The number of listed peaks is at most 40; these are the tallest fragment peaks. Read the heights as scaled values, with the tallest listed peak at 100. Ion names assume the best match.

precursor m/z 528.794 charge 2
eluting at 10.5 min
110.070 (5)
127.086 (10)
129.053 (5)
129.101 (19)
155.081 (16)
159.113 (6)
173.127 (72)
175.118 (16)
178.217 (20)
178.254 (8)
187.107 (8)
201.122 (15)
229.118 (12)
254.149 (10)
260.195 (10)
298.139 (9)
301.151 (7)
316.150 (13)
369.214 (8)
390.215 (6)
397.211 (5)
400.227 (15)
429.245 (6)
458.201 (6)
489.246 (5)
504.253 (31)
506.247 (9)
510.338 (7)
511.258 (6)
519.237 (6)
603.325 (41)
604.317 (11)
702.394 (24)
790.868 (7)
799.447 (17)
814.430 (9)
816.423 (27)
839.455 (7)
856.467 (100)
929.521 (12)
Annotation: 856.467: y8+, 173.127: a2+, 603.325: y5+, 504.253: y4+, 702.394: y6+, 799.447: y7+, 175.118: y1+, 155.081: int. GP, 201.122: b2+, 400.227: y7++, 254.149: int. VGP, 127.086: int. GP-CO, 301.151: int. VNS, 839.455: y8-NH3+, 390.215: y3+
Assignment: TVGPVVNSQR (firm, 99%)
Calculated mass: 1055.5724 Da
Bonds covered: 7 of 9
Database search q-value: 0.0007
Source protein: Uncharacterized protein (I4F81_004900, A0ACC3BXX6)
Location: 464-473
Measured neutral mass: 1055.573 Da
Order not fixed by the main ion series: T1-V2, S8-Q9

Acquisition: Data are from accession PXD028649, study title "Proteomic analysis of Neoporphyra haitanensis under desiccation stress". Origin (species): Pyropia haitanensis. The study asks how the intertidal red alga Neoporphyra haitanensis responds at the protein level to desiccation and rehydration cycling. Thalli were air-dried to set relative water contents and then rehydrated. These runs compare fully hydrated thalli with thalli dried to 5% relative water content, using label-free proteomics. Recorded for this sample: material: thalli; treatment: desiccation to 5% relative water content. Digested with trypsin. Acquired on Orbitrap Fusion Lumos with HCD.